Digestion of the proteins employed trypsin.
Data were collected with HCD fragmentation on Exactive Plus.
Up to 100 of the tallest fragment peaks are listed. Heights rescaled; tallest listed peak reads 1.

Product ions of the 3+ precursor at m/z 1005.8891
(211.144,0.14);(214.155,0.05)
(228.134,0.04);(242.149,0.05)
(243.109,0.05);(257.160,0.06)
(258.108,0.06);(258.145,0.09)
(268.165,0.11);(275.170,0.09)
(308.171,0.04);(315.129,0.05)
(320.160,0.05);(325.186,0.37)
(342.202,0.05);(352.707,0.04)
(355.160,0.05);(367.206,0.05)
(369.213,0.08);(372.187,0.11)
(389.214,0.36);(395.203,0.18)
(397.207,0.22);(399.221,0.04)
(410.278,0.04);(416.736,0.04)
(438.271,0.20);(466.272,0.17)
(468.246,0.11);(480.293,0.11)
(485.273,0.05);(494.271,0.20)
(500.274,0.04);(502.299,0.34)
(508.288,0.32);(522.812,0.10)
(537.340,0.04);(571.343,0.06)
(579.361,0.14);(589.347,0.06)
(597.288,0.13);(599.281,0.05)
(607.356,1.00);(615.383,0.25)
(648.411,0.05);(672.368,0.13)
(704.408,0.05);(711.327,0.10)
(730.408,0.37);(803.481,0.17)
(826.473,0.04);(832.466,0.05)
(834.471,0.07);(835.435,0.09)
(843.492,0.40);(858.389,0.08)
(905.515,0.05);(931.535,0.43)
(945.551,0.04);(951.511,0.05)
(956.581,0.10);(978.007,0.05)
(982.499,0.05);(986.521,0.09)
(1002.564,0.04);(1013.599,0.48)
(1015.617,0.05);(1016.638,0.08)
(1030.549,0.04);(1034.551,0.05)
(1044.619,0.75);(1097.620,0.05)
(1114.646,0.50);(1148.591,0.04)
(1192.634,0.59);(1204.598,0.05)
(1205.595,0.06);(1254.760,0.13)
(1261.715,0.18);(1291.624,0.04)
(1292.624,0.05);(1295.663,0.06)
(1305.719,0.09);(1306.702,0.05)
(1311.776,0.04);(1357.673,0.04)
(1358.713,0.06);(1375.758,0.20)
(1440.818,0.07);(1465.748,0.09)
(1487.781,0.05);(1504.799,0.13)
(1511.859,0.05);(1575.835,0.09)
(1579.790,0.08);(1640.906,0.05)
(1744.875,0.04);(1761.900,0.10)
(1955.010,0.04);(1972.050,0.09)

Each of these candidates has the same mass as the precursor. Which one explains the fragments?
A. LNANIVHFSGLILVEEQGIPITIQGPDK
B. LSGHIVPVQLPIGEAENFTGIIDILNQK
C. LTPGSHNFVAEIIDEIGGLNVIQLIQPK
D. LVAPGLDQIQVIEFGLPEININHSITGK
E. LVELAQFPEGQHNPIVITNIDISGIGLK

Choice B, LSGHIVPVQLPIGEAENFTGIIDILNQK. How many b and y ions does each candidate match? 1 for A, 35 for B, 2 for C, 1 for D and 1 for E.

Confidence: 0.99
Assigned peaks:
- 211.144: LP internal
- 214.155: QL-28 internal
- 228.134: VQ internal
- 242.149: QL internal
- 243.109: NQ internal
- 257.160: y2-18
- 258.108: GEA internal
- 258.145: b3
- 268.165: PIG internal
- 275.170: y2
- 308.171: GHI internal
- 315.129: AEN internal
- 325.186: PVQ internal
- 342.202: IID internal
- 352.707: b7^2
- 367.206: a4
- 372.187: y3-17
- 389.214: y3
- 395.203: b4
- 397.207: PIGE internal
- 399.221: GIID internal
- 438.271: PVQL internal
- 466.272: b9^2
- 468.246: PIGEA internal
- 480.293: a5
- 485.273: y4-17
- 502.299: y4
- 508.288: b5
- 522.812: b10^2
- 571.343: b11^2
- 579.361: a6
- 589.347: b6-18
- 597.288: PIGEAE internal
- 607.356: b6
- 615.383: y5
- 648.411: PVQLPI internal
- 704.408: b7
- 730.408: y6
- 803.481: b8
- 826.473: y7-17
- 843.492: y7
- 931.535: b9
- 951.511: b18^2
- 956.581: y8
- 978.007: y18-17^2
- 986.521: y18^2
- 1013.599: y9
- 1030.549: b20^2
- 1034.551: y19-17^2
- 1044.619: b10
- 1097.620: y10-17
- 1114.646: y10
- 1192.634: b23-17^2
- 1254.760: b12
- 1261.715: y11
- 1305.719: b25-17^2
- 1311.776: b13
- 1375.758: y12
- 1440.818: b14
- 1487.781: y13-17
- 1504.799: y13
- 1511.859: b15
- 1575.835: y14
- 1640.906: b16
- 1744.875: y16-17
- 1761.900: y16
- 1955.010: y18-17
- 1972.050: y18